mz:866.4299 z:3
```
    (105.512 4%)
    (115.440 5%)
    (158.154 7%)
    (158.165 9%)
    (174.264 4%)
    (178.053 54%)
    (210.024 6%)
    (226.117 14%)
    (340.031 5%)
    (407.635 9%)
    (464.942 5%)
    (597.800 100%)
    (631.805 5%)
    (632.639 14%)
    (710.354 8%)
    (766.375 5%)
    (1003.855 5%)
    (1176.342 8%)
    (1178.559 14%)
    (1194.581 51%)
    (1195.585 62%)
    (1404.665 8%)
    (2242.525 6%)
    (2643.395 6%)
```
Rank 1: LGHPEALSAGTGSPQPPSFTYAQQR
Probability correct: 60%
Assigned peaks: 766.375 (y(6)), 1194.581 (y(10)), 597.800 (y(10)^2+), 710.354 (y(12)^2+), 1178.559 (b(13)), 226.117 (PQ internal), 1195.585 (y(10) isotope)

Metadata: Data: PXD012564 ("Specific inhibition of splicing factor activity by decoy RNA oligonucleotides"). Material from Homo sapiens was analysed. Sample conditions: strain: HEK293; material: nuclear extract; extract: biotinylated RNA oligonucleotide pull-down. The peptides result from digestion with trypsin. Measurements were performed with Q Exactive as the instrument. Fragment m/z values are singly charged equivalents where a charge could be assigned, and as recorded otherwise.